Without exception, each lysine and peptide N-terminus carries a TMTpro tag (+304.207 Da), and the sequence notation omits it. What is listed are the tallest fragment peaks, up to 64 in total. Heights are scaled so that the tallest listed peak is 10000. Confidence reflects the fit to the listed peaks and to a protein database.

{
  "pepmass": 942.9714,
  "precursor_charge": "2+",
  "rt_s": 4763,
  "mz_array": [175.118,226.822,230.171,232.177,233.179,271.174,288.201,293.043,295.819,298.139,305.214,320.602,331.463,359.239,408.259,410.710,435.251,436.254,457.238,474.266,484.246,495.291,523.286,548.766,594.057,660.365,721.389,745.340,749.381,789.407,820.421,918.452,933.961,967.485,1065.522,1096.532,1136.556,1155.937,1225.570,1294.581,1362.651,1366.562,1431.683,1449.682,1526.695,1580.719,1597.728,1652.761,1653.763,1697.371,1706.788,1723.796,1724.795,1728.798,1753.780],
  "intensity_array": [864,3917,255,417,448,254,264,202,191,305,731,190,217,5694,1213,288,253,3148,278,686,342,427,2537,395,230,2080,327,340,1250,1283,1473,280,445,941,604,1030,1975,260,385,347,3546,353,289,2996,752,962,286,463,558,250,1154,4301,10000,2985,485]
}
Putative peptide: MSPEAFEESVDAIR (prob. 99%)
Formula: C75[13C]7H130N18[15N]2O28S; Theoretical neutral mass: 1883.9260 Da; Mass error: +1.2 ppm; Explained intensity: 55%; Bond coverage: 11 of 13; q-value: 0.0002; Observed mass: 1883.928 Da; Order not shown by the fragments: P3-E4, S9-V10
What each peak is: 359.239 y3, 1362.651 y12, 436.254 b1, 1449.682 y13, 523.286 b2, 660.365 y6, 1136.556 y10, 820.421 b5, 789.407 y7, 749.381 b4, 408.259 a1, 1096.532 b7, 967.485 b6, 175.118 y1, 1526.695 b11, 305.214 cleaved tag, 474.266 y4, 1065.522 y9, 933.961 parent-H2O++, 495.291 a2, 1225.570 b8, 1294.581 b9-H2O, 721.389 a4, 298.139 int PEA, 1431.683 y13-H2O, 1597.728 b12, 918.452 y8, 457.238 y4-NH3, 288.201 y2, 271.174 y2-NH3

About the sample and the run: Enzymatic digestion was performed using trypsin. Which instrument? Orbitrap Fusion Lumos.